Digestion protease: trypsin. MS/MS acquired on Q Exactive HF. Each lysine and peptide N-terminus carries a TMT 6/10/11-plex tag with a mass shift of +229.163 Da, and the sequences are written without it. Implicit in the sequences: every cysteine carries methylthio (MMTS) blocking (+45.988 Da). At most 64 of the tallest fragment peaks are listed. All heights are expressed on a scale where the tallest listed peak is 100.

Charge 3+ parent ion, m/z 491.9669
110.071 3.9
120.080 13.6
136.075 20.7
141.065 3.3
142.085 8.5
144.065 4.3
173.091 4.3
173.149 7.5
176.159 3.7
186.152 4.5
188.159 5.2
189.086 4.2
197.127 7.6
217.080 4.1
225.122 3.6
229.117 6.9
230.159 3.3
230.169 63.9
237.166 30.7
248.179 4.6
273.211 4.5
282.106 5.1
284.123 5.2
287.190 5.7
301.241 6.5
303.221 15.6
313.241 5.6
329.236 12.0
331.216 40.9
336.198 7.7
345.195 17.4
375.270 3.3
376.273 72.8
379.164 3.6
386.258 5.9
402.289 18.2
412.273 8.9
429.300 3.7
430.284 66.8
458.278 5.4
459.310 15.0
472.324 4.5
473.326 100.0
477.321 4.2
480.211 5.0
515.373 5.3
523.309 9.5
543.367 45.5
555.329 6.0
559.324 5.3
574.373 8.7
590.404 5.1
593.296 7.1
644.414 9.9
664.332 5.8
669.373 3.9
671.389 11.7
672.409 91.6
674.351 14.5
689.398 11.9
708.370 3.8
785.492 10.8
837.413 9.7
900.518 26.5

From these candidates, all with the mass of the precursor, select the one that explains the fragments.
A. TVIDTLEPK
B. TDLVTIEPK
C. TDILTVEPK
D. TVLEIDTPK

TVLEIDTPK, candidate D. Matched b and y ions: 6 for A, 5 for B, 6 for C and 11 for D.

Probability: 99%
Peak assignments: 473.326: y2 | 672.409: b4 | 376.273: y1 | 430.284: b2 | 230.169: tag ion | 543.367: b3 | 331.216: b1 | 237.166: y2^2+ | 900.518: b6 | 402.289: a2 | 303.221: a1 | 689.398: y4 | 671.389: y4-H2O | 785.492: b5 | 644.414: a4 | 412.273: b2-H2O | 574.373: y3 | 336.198: y4-H2O^2+ | 229.117: internal ID | 515.373: a3 | 189.086: internal DT-CO | 217.080: internal DT